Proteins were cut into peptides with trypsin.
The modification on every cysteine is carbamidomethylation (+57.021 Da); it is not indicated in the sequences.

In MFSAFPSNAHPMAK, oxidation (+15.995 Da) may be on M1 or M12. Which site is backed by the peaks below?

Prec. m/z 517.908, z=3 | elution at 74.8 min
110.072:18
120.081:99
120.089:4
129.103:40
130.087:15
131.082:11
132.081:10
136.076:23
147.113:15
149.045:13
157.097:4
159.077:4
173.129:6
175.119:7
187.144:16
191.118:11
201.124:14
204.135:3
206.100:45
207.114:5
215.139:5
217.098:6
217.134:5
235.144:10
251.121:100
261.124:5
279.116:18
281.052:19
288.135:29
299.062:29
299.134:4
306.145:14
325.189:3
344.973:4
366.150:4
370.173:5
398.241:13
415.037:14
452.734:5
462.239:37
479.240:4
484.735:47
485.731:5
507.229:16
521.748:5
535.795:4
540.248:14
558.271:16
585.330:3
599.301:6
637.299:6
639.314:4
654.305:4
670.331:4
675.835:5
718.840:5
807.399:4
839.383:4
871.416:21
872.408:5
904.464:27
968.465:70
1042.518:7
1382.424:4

Modified at M12: MFSAFPSNAHPM(ox)AK. Putting the modification on M12 matches y4 at 462.239, y9++ at 484.735 and y9 at 968.465; putting it on M1 does not.

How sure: very high
Explained peaks:
147.113  y1
462.239  y4
599.301  y5
670.331  y6
871.416  y8
968.465  y9
484.735  y9++
558.271  y10++
637.299  y12++
279.116  b2
366.150  b3
129.103  y1-H2O
130.087  y1-NH3
201.124  y2-NH3
398.241  y4-CH4SO
904.464  y9-CH4SO
452.734  y9-CH4SO++
251.121  a2
131.082  int SA-CO
159.077  int SA
288.135  int FSA-H2O
299.134  int PSN
306.145  int FSA
370.173  int PSNA
507.229  int PSNAH
110.072  Imm-H
120.081  Imm-F